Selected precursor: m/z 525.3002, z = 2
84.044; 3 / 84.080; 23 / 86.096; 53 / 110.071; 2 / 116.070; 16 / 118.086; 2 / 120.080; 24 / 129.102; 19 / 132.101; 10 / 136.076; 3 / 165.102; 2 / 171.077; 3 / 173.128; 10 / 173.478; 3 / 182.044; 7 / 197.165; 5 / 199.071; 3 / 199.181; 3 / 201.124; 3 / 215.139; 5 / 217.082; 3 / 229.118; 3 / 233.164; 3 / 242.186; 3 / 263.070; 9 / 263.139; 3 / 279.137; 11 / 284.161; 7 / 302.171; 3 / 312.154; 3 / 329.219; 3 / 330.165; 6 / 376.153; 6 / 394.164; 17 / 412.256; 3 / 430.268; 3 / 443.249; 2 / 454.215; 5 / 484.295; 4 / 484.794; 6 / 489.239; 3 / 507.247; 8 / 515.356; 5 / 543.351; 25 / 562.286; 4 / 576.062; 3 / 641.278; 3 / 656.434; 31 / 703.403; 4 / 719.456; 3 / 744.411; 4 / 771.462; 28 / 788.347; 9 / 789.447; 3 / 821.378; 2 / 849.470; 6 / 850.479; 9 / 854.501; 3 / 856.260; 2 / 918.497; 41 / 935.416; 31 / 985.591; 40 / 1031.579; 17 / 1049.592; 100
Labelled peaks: 132.101: y1 +L | 279.137: y2 +M[Oxidation] | 394.164: y3 +D | 507.247: y4 +I | 242.186: b2 +KL | 329.219: b3 +S | 430.268: b4 +T | 543.351: b5 +I | 656.434: b6 +I | 771.462: b7 +D | 918.497: b8 +M[Oxidation] | 215.139: y2-CH4SO | 330.165: y3-CH4SO | 376.153: y3-H2O | 443.249: y4-CH4SO | 489.239: y4-H2O | 744.411: y7-CH4SO | 412.256: b4-H2O | 854.501: b8-CH4SO | 515.356: a5 | 1049.592: precursor | 284.161: int LST-H2O | 302.171: int LST | 84.080: immonium K-NH3 | 86.096: immonium L/I
Assignment: KLSTIIDM[Oxidation]L
Match confidence: very strong, 99%
Chemical formula: C46H84N10O15S | Mass error: +1.9 ppm | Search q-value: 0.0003 | From protein: Olfactomedin-like protein 2B (OLFML2B, Q68BL8) | Residues: 146-154 | Organism: Homo sapiens

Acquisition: Species: Homo sapiens. Conditions of this sample: run type: fraction series; strain: SK-N-MC expressing HLA-A*02:01; material: cells; health: Ewing sarcoma; treatment: untreated; extract: HLA class I peptides (bb7.2 immunoprecipitation); fraction: 10. Enzyme field: none; sample not digested. The instrument in this experiment was Orbitrap Fusion.